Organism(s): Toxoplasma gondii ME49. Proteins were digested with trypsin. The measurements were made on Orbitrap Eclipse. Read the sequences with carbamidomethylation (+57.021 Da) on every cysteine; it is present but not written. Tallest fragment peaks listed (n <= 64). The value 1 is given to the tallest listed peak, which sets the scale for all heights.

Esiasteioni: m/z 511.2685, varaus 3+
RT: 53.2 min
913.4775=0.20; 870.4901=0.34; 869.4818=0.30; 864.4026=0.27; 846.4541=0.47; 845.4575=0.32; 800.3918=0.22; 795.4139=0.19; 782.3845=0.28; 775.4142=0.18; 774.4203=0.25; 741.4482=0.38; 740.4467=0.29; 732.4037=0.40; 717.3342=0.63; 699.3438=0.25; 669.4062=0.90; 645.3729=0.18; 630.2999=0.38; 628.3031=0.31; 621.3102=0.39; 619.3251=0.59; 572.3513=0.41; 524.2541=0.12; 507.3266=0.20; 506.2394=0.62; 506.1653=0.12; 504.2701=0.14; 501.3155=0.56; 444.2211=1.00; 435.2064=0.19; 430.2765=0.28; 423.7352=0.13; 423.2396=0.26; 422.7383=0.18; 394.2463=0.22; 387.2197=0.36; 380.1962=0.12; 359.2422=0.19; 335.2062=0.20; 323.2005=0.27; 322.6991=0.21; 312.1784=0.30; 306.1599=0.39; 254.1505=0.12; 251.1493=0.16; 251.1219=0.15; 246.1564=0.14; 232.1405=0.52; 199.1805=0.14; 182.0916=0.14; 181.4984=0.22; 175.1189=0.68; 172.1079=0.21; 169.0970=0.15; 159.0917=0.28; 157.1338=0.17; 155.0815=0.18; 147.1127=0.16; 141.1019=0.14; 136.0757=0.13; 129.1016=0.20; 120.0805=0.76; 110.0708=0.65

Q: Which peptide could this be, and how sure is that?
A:
  LRDENATLLAEMR: 99%

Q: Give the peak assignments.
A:
y1: 175.1189
y2: 306.1599
y3: 435.2064
y4: 506.2394
y5: 619.3251
y6: 732.4037
b5: 628.3031
b6: 699.3438
b7: 800.3918
b8: 913.4775
b7-18: 782.3845
Likely co-fragmented peptide: QAVLLHEAPAAALAR (3+, m/z 510.96): y2 246.1564, y3 359.2422, y4 430.2765, y5 501.3155, y6 572.3513, y7 669.4062, y8 740.4467, y9 869.4818